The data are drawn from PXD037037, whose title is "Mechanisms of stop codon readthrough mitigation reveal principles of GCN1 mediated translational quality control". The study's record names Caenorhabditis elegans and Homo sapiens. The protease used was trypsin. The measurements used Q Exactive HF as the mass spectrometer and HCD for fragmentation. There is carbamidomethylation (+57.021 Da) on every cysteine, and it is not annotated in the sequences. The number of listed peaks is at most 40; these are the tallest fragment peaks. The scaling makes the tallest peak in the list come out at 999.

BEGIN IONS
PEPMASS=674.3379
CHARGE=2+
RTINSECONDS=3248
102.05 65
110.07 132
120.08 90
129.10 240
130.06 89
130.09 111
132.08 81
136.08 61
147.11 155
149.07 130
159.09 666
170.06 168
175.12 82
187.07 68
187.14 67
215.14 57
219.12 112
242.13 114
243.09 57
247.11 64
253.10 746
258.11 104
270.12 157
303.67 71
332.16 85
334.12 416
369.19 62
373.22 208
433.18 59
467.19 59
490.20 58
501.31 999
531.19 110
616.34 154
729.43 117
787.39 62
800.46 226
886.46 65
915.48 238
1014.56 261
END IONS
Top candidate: WM[Oxidation]VDAIDPTRK (prob. 99%)
Modified residues: oxidation on M2 | Chemical formula: C59H94N16O18S | Theoretical neutral mass: 1346.6653 Da | Matched intensity: 60% | Bond coverage: 7 of 10 | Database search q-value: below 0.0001 | Protein: Outer mitochondrial transmembrane helix translocase (ATAD1, Q8NBU5) | Measured neutral mass: 1346.661 Da | Order taken from the database: W1-M2, P8-R10
Assignments:
y4	501.31
immonium W	159.09
b2	334.12
y9	1014.56
y1-H2O	129.10
y8	915.48
y7	800.46
b2-CH4SO	270.12
y1	147.11
y5	616.34
y6	729.43
M[Oxidation]V-CO internal	219.12
y1-NH3	130.09
DA internal	187.07
M[Oxidation]V internal	247.11
b3-CH4SO	369.19
b3	433.18